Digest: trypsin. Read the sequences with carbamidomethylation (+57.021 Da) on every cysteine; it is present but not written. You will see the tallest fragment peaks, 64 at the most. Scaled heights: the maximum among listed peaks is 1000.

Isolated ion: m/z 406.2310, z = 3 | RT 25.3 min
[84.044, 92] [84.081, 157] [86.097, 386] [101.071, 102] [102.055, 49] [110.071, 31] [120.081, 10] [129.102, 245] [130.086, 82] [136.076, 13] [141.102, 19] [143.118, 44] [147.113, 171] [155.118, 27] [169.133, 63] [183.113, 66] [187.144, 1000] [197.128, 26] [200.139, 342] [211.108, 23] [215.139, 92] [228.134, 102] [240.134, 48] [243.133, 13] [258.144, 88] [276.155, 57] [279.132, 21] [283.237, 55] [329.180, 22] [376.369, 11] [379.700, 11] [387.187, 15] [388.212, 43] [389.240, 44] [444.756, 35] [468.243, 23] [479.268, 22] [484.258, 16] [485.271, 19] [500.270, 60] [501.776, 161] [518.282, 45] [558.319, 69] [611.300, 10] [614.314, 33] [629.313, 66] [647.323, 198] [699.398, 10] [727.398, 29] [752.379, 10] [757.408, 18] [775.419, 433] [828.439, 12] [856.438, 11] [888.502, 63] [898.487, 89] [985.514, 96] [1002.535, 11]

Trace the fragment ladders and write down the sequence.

Precursor (3+) at m/z 406.2310: neutral mass 1215.671 Da.

Reading the y ions from the C-terminus, with water plus a proton (19.018) as the start:
y1 147.113: +128.095 = K
y2 276.155: +129.042 = E
y3 389.240: +113.085 = L/I
y4 518.282: +129.042 = E
y5 647.323: +129.041 = E
y6 775.419: +128.096 = K
y7 888.502: +113.083 = L/I
y8 1002.535: +114.033 = N
MH+ - last y ion: 214.14 = a gap that may be L/I + T (this step gives no order)

Beginning at a proton (1.007), read the b ions from the N-terminus:
b2 215.139: +214.132 = a gap that may be L/I + T (this step gives no order)
b3 329.180: +114.041 = N
b(n) 699.398: +370.218 = residues left unassigned
b(n) 828.439: +129.041 = E
Remainder from the last b ion to MH+ minus water: 370.23 = residues left unassigned

Combined: {214.132}NLKEELEK. These steps give only the mass of each gap. L = Leu or Ile.

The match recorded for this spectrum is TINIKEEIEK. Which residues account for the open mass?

214.132 = TI (calculated 214.132)
Total: 1215.671 Da calculated, 1215.671 Da from the precursor.

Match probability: 99%
Ions assigned:
147.113	y1
276.155	y2
389.240	y3
518.282	y4
647.323	y5
775.419	y6
388.212	y6^2
888.502	y7
444.756	y7^2
1002.535	y8
501.776	y8^2
558.319	y9^2
215.139	b2
329.180	b3
699.398	b6
828.439	b7
129.102	y1-18
130.086	y1-17
258.144	y2-18
500.270	y4-18
629.313	y5-18
757.408	y6-18
379.700	y6-17^2
985.514	y8-17
197.128	b2-18
187.144	a2
200.139	int(IN-28)
228.134	int(IN)
243.133	int(EI)
387.187	int(KEE)
485.271	int(NIKE)
84.044	immonium E-18
84.081	immonium K-17
86.097	immonium L/I
102.055	immonium E